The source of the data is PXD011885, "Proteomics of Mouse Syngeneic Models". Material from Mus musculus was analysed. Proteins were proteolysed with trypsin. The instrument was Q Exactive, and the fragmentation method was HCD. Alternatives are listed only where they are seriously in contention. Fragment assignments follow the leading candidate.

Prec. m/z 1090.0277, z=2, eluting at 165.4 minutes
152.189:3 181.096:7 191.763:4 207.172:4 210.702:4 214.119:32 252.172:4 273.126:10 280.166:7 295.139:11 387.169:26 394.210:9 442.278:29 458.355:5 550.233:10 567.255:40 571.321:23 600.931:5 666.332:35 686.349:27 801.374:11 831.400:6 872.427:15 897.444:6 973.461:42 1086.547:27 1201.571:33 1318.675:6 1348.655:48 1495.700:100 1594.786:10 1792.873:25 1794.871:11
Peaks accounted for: y13 (1495.700), y12 (1348.655), y9 (973.461), b5-18 (567.255), b6-18 (666.332), y11 (1201.571), internal VN (214.119), y4 (442.278), y6 (686.349), y10 (1086.547), b3 (387.169), y16 (1792.873), y5 (571.321), y7 (801.374), y14 (1594.786), b2 (273.126), internal VFF (394.210), b7 (831.400)
Peptide: (+42.01)-MVNPTVFFDITADDEPLGR
Chance of being right: 99%
Competing matches: -
PTMs: acetylation on the N-terminus
Chemical formula: C97H147N23O32S
Calculated monoisotopic mass: 2178.0303 Da
Mass error: +4.8 ppm
Matched intensity: 84%
Bond coverage: 12 of 18
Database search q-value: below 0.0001
Protein match: Peptidyl-prolyl cis-trans isomerase A (Ppia, P17742)
Organism: Mus musculus
Neutral mass: 2178.041 Da